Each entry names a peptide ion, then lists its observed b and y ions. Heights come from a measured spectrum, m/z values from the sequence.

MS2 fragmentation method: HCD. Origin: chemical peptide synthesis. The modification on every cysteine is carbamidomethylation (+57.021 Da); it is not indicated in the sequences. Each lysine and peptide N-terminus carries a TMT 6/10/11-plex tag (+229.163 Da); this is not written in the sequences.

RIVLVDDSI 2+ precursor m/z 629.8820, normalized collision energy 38
m/z 132.102 intensidad 9 y1;
m/z 219.134 intensidad 14 y2;
m/z 356.258 intensidad 13 b4++;
m/z 386.271 intensidad 4 b1;
m/z 405.792 intensidad 11 b5++;
m/z 463.305 intensidad 58 b6++;
m/z 499.355 intensidad 11 b2;
m/z 520.819 intensidad 100 b7++;
m/z 564.335 intensidad 18 b8++;
m/z 598.424 intensidad 4 b3;
m/z 711.508 intensidad 10 b4;
m/z 810.576 intensidad 5 b5;
m/z 925.603 intensidad 8 b6;
m/z 1040.630 intensidad 14 b7;
m/z 1127.662 intensidad 3 b8

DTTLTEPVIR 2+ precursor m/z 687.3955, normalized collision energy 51
m/z 175.119 intensidad 100 y1;
m/z 288.203 intensidad 13 y2;
m/z 345.197 intensidad 64 b1;
m/z 446.245 intensidad 40 b2;
m/z 484.324 intensidad 41 y4;
m/z 547.292 intensidad 78 b3;
m/z 660.377 intensidad 36 b4;
m/z 761.424 intensidad 14 b5;
m/z 890.467 intensidad 5 b6

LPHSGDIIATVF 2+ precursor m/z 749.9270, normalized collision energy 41
m/z 343.254 intensidad 10 b1;
m/z 418.727 intensidad 100 b6++;
m/z 440.307 intensidad 4 b2;
m/z 475.269 intensidad 12 b7++;
m/z 531.811 intensidad 2 b8++;
m/z 577.366 intensidad 7 b3;
m/z 836.446 intensidad 12 b6;
m/z 949.530 intensidad 3 b7

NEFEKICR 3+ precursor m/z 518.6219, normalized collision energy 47
m/z 175.119 intensidad 84 y1;
m/z 335.150 intensidad 25 y2;
m/z 344.213 intensidad 53 b1;
m/z 403.249 intensidad 12 y4++;
m/z 448.234 intensidad 18 y3;
m/z 467.771 intensidad 8 y5++;
m/z 473.256 intensidad 100 b2;
m/z 541.305 intensidad 9 y6++;
m/z 553.816 intensidad 50 b5++;
m/z 605.826 intensidad 5 y7++;
m/z 610.358 intensidad 3 b6++;
m/z 620.324 intensidad 38 b3;
m/z 749.367 intensidad 42 b4;
m/z 805.492 intensidad 3 y4